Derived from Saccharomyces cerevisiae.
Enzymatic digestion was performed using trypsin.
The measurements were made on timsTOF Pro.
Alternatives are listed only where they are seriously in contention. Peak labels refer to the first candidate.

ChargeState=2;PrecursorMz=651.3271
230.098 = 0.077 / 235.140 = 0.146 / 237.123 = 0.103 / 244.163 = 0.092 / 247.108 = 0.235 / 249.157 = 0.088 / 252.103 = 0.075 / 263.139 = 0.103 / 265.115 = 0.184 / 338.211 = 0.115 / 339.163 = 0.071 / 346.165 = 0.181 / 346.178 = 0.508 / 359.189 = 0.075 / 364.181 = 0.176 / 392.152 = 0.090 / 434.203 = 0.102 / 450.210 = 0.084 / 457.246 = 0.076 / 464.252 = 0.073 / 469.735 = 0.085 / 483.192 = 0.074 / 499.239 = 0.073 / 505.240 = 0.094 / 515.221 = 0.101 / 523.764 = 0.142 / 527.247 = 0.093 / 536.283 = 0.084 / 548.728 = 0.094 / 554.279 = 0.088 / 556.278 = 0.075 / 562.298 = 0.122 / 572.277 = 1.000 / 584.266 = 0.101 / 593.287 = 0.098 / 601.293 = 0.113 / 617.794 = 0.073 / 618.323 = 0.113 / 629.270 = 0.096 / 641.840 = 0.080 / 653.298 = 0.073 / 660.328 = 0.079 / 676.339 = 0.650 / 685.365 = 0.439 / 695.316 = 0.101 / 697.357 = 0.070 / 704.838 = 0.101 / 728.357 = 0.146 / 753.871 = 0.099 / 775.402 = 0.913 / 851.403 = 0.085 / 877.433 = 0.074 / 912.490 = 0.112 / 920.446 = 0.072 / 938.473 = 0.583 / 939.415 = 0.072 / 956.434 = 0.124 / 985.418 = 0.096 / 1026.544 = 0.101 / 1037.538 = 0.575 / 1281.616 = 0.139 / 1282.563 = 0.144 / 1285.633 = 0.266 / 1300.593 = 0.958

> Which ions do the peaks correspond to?
| m/z | ion |
|---|---|
| 244.163 | y2 |
| 562.298 | y5 |
| 676.339 | y6 |
| 775.402 | y7 |
| 938.473 | y8 |
| 469.735 | y8^2+ |
| 1037.538 | y9 |
| 265.115 | b2 |
| 364.181 | b3 |
| 527.247 | b4 |
| 247.108 | b2-H2O |
| 346.178 | b3-H2O |
| 237.123 | a2 |
| 434.203 | internal-YVNG |

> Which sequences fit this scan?
YTVYVNGNFPK (very strong)